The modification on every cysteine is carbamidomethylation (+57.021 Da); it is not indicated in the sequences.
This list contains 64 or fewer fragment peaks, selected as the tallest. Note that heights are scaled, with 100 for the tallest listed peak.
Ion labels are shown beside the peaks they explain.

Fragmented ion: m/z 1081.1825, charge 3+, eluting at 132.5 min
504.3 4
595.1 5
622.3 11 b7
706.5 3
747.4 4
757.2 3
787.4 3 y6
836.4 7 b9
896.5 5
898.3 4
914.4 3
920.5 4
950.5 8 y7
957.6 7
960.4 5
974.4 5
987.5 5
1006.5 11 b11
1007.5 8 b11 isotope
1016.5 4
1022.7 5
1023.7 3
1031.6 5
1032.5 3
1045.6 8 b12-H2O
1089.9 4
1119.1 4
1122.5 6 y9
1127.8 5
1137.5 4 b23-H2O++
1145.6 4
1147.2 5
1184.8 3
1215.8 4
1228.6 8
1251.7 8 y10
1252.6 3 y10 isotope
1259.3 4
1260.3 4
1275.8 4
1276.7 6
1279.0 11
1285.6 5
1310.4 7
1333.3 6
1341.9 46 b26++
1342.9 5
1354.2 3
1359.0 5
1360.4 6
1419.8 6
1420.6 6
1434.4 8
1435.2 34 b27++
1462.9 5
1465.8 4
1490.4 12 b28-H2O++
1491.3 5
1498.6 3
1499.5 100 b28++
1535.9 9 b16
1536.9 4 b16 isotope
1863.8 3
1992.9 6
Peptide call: LGAAPLVTLGLGNDQDPDGWETAYNLWEPE [probable]
Molecular formula: C146H213N35O49; Theoretical neutral mass: 3240.5251 Da; Precursor error: +0.2 ppm; Protein's organism: Schizosaccharomyces pombe; Neutral mass: 3240.526 Da; Order not shown by the fragments: L1-V7, T8-L9, G10-L11, G12-D16, P17-W20, T22-A23, N25-L26, P29-E30

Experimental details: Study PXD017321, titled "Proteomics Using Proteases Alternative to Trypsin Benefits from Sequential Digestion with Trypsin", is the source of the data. The material is from Schizosaccharomyces pombe OY26. Experimental condition: strain: oy26; material: whole cell lysate; extract: in-gel digest with GluC. The protease used was Glu-C. Instrument: LTQ Orbitrap Elite; fragmentation: CID. Fragments were measured at unit resolution, so match them within 0.5 m/z.